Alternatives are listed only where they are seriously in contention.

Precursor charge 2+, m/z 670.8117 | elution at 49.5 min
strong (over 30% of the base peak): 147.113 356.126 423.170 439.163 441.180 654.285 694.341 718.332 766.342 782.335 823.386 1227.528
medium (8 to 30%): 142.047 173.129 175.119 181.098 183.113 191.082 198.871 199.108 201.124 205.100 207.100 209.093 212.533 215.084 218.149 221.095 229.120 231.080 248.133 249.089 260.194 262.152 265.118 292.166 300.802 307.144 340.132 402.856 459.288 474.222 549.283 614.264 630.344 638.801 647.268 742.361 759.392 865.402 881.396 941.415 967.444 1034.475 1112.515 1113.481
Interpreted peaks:
147.113,y1 +K
307.144,y2 +C(cam)
1112.515,y8
1227.528,y9 +D
614.264,y9++
229.120,b2 +ID
742.361,b6
1034.475,b8 +YE
201.124,a2
Rank 1: IDDEIRYEC(cam)K
Conf.: 95%
Mods: carbamidomethylation on C9; Formula: C56H89N15O21S; Monoisotopic mass: 1339.6078 Da; Cleavages seen: 5 of 9; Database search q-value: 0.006; Protein: Complement factor H (Cfh, Q91YB6); Location: 286-295

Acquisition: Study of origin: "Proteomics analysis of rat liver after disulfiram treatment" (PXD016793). This sample is of Rattus norvegicus origin. Sample details: strain: Sprague-Dawley; material: liver; treatment: none (standard diet alone); dose: 0 mg/kg body weight; medium: standard diet; time: 12 weeks. Protease for the digest: trypsin. Instrument = Q Exactive; fragmentation = HCD.